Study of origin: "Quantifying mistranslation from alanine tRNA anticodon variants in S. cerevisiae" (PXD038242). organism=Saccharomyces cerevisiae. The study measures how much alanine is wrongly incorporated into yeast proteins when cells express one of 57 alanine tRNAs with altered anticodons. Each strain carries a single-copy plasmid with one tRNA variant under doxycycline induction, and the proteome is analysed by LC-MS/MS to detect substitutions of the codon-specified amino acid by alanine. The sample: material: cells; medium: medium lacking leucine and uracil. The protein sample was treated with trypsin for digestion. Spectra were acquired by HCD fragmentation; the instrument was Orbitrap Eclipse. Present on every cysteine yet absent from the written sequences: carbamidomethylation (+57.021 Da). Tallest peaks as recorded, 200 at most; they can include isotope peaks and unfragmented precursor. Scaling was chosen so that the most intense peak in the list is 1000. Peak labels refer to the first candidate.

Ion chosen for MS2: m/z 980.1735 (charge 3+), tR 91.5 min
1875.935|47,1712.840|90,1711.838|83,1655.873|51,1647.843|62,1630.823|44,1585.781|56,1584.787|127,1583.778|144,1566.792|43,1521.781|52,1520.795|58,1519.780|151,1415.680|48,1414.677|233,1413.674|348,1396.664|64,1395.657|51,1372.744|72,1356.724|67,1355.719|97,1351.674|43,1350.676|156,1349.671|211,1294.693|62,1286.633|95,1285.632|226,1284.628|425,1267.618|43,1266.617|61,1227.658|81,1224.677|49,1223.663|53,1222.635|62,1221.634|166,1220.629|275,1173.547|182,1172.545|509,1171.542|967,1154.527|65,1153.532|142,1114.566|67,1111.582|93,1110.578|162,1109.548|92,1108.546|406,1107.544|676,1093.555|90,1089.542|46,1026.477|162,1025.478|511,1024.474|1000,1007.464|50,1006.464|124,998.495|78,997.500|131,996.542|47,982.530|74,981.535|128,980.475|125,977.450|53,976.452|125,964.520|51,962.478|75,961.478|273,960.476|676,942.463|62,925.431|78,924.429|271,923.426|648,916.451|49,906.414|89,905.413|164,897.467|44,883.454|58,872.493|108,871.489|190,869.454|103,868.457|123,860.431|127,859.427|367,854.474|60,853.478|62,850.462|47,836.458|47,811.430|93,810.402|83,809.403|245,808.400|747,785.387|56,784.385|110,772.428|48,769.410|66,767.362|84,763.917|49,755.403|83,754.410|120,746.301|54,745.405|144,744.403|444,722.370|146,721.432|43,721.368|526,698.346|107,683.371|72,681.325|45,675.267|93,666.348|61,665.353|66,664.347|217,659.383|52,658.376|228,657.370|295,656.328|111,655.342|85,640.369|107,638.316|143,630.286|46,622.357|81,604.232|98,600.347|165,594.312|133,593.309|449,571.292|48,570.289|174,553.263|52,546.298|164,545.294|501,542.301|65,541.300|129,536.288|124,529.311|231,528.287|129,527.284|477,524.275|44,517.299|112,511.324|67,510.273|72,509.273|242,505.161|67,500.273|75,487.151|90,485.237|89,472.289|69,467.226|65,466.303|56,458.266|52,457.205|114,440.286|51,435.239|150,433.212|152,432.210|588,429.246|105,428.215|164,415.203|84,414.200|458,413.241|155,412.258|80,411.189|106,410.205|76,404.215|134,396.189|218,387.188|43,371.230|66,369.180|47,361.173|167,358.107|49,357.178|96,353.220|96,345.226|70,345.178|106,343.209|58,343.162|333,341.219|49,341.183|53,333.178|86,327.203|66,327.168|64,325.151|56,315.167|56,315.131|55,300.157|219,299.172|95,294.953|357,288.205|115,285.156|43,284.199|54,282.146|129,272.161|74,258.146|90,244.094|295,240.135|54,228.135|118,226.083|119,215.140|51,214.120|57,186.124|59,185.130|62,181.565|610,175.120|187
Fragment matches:
m/z 175.120: y1
m/z 288.205: y2
m/z 435.239: y3
m/z 536.288: y4
m/z 593.309: y5
m/z 664.347: y6
m/z 721.368: y7
m/z 808.400: y8
m/z 923.426: y9
m/z 1024.474: y10
m/z 1171.542: y11
m/z 1284.628: y12
m/z 1413.674: y13
m/z 1583.778: y14
m/z 1711.838: y15
m/z 361.173: b4
m/z 432.210: b5
m/z 545.294: b6
m/z 772.428: b8
m/z 871.489: b9
m/z 1114.566: b11
m/z 1227.658: b12
m/z 1355.719: b13
m/z 472.289: y4-64
m/z 529.311: y5-64
m/z 600.347: y6-64
m/z 657.370: y7-64
m/z 744.403: y8-64
m/z 396.189: y8-17^2
m/z 859.427: y9-64
m/z 905.413: y9-18
m/z 960.476: y10-64
m/z 1006.464: y10-18
m/z 1107.544: y11-64
m/z 1153.532: y11-18
m/z 1220.629: y12-64
m/z 1266.617: y12-18
m/z 1349.671: y13-64
m/z 1395.657: y13-18
m/z 1519.780: y14-64
m/z 1647.843: y15-64
m/z 244.094: b3-18
m/z 343.162: b4-18
m/z 414.200: b5-18
m/z 527.284: b6-18
m/z 640.369: b7-18
m/z 754.410: b8-18
m/z 853.478: b9-18
m/z 333.178: a4
m/z 404.215: a5
m/z 517.299: a6
m/z 185.130: AI internal
m/z 186.124: NV-28 internal
m/z 214.120: NV internal
m/z 228.135: IN internal
m/z 240.135: SVA-18 internal
m/z 258.146: SVA internal
m/z 272.161: K(ac)E-28 internal
m/z 282.146: K(ac)E-18 internal
m/z 284.199: VAI internal
m/z 299.172: QK(ac) internal
m/z 300.157: K(ac)E internal
m/z 327.203: INV internal
m/z 341.219: IIN internal
m/z 345.178: SSVA internal
m/z 357.178: QDL internal
m/z 371.230: SVAI internal
m/z 410.205: QK(ac)E-18 internal
m/z 412.258: LQK(ac) internal
m/z 413.241: K(ac)EL internal
m/z 428.215: QK(ac)E internal
m/z 440.286: IINV internal
m/z 457.205: NVQD internal
m/z 485.237: QDLQ internal
m/z 541.300: LQK(ac)E internal
m/z 415.203: b5-18+i
m/z 433.212: b5+i
m/z 528.287: b6-18+i
m/z 542.301: LQK(ac)E internal+i
m/z 546.298: b6+i
m/z 594.312: y5+i
m/z 658.376: y7-64+i
m/z 659.383: y7-64+2i
m/z 665.353: y6+i
m/z 722.370: y7+i
m/z 745.405: y8-64+i
m/z 809.403: y8+i
m/z 810.402: y8+2i
m/z 854.474: b9-18+i
m/z 860.431: y9-64+i
m/z 872.493: b9+i
m/z 906.414: y9-18+i
m/z 924.429: y9+i
m/z 925.431: y9+2i
m/z 961.478: y10-64+i
m/z 962.478: y10-64+2i
m/z 1007.464: y10-18+i
m/z 1025.478: y10+i
m/z 1026.477: y10+2i
m/z 1108.546: y11-64+i
m/z 1109.548: y11-64+2i
m/z 1154.527: y11-18+i
m/z 1172.545: y11+i
m/z 1173.547: y11+2i
m/z 1221.634: y12-64+i
m/z 1222.635: y12-64+2i
m/z 1267.618: y12-18+i
m/z 1285.632: y12+i
m/z 1286.633: y12+2i
m/z 1350.676: y13-64+i
m/z 1351.674: y13-64+2i
m/z 1356.724: b13+i
m/z 1396.664: y13-18+i
m/z 1414.677: y13+i
m/z 1415.680: y13+2i
m/z 1520.795: y14-64+i
m/z 1584.787: y14+i
m/z 1585.781: y14+2i
m/z 1712.840: y15+i
Possible peptides:
  SSSVAIINVQDLQK(ac)ELFTDSGAGTM(ox)IR (confidence 0.99)
Modified residues: acetylation on K14 and oxidation on M25
Intensity explained: 77%
Backbone bonds with an ion: 21 of 26
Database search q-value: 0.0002
Species: Saccharomyces cerevisiae
Neutral mass: 2937.499 Da
Order taken from the database: S1-V4, I7-N8, Q10-D11